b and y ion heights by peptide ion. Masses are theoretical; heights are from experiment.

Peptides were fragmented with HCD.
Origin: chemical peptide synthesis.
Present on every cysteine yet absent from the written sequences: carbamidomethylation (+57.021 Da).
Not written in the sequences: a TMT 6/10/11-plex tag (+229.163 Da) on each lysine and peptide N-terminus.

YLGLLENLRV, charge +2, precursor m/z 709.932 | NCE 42
274.187	10	y2
387.271	9	y3
393.234	83	b1
501.314	30	y4
506.318	32	b2
563.339	63	b3
630.357	7	y5
651.393	10	b9^2+
676.423	100	b4
743.441	8	y6
789.507	43	b5
856.525	4	y7
913.547	25	y8
918.550	33	b6
1026.631	23	y9
1032.593	24	b7
1145.677	7	b8

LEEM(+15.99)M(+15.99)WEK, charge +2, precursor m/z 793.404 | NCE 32
343.254	74	b1
376.276	100	y1
472.297	72	b2
505.318	47	y2
601.339	77	b3
691.398	52	y3
748.375	16	b4
838.433	10	y4
895.410	6	b5
985.468	4	y5
1081.490	4	b6
1114.511	5	y6
1210.532	6	b7
1243.554	4	y7

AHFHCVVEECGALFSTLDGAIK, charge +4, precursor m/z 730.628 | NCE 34
361.700	2	b4^2+
376.276	56	y1
438.266	2	b2
441.716	6	b5^2+
446.887	1	b9^3+
489.360	46	y2
491.250	8	b6^2+
500.230	1	b10^3+
519.238	4	b11^3+
540.784	11	b7^2+
542.917	6	b12^3+
560.397	13	y3
580.611	2	b13^3+
585.335	3	b3
605.305	12	b8^2+
617.418	41	y4
629.634	1	b14^3+
669.827	14	b9^2+
722.394	5	b4
732.445	47	y5
749.842	9	b10^2+
778.353	45	b11^2+
813.871	100	b12^2+
845.529	8	y6
870.413	37	b13^2+
882.424	2	b5
943.948	6	b14^2+
946.577	3	y7
981.493	3	b6
987.464	1	b15^2+
1033.609	3	y8
1080.561	3	b7
1209.604	2	b8
1338.646	1	b9